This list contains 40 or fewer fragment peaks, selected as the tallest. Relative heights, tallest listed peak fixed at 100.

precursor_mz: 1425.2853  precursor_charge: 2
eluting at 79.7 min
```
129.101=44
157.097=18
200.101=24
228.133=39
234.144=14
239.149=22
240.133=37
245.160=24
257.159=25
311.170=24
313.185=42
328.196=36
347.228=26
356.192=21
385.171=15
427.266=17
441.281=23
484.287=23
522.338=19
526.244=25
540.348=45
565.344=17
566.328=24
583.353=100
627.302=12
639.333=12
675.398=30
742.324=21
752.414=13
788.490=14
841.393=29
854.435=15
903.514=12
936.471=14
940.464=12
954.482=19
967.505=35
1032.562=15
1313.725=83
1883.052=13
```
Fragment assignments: 234.144 y2, 347.228 y3, 675.398 y6, 788.490 y7, 903.514 y8, 1032.562 y9, 1313.725 y12, 1883.052 y17, 157.097 b1, 228.133 b2, 356.192 b3, 484.287 b4, 583.353 b5, 967.505 b9, 565.344 b5-H2O, 566.328 b5-NH3, 129.101 a1, 328.196 a3, 200.101 AQ internal, 257.159 QK internal, 385.171 PTAD internal, 427.266 AQKV internal, 639.333 PLAEDI internal
Best candidate: (carb)-LAQKVPTADLEDVLPLAEDITNILSK 99%
Mods: carbamylation on the N-terminus | Formula: C126H213N31O43 | Calculated monoisotopic mass: 2848.5434 Da | Error: +4.5 ppm | Explained intensity: 62% | Bonds covered: 13 of 25 | Order not shown by the fragments: P6-D9, L10-L14, P15-A17, T21-I23, S25-K26

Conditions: The biological material was derived from Homo sapiens. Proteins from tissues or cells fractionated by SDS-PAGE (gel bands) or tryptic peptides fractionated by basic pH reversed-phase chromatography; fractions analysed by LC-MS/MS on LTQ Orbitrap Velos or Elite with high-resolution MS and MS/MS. Sample details: clinical group: histologically normal; time: fetal; material: heart; extract: basic reversed-phase peptide fractionation; method: basic reversed-phase fractionation, LTQ Orbitrap Elite; fraction: 21. Digestion enzyme: trypsin. Fragmentation technique: HCD.